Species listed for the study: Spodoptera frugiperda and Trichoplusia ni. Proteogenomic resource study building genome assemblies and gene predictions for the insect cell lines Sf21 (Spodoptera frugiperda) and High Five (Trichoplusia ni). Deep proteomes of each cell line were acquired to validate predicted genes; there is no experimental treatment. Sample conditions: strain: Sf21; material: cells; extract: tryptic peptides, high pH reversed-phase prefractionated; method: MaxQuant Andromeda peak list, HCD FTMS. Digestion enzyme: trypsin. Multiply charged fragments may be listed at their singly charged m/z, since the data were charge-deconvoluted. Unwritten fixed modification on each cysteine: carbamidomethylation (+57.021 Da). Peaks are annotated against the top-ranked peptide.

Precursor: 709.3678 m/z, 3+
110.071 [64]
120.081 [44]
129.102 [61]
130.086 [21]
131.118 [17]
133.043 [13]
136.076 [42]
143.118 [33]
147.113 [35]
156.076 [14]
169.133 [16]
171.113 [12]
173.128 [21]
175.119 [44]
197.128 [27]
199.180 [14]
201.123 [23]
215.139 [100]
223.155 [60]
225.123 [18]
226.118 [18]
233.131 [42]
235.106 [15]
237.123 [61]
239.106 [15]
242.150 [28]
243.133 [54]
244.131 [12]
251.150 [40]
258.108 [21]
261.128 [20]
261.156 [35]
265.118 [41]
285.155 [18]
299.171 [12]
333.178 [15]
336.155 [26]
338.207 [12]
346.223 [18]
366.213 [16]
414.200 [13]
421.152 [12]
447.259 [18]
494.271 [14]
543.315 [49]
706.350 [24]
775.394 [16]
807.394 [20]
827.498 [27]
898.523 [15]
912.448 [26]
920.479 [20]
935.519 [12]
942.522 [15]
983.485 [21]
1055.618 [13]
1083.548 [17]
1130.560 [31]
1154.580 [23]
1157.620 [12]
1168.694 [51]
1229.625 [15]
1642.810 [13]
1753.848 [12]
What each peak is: y1 = 147.113, y2 = 261.156, y4 = 447.259, y7 = 775.394, y8 = 912.448, y9 = 983.485, y10 = 1130.560, y11 = 1229.625, y15 = 1642.810, b2 = 243.133, y1-H2O = 129.102, y1-NH3 = 130.086, y2-NH3 = 244.131, y16-NH3 = 1753.848, b2-H2O = 225.123, b3-H2O = 338.207, a2 = 215.139, int QGV = 285.155, int LQG = 299.171, int GVQE = 414.200, Imm-H = 110.071, Imm-F = 120.081
Sequences that fit:
1. ELLQGVQEVFAHNVDSVNK (99%)
Molecular formula: C93H148N26O31
Calculated mass: 2125.0804 Da
Precursor error: +0.6 ppm
Intensity explained: 39%
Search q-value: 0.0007
Source protein: Dynactin subunit 2 (LOC118269162, A0A2H1W8L2)
Residues the ladder does not order: E1-L2, L3-Q4, G5-E8, N13-D15, S16-V17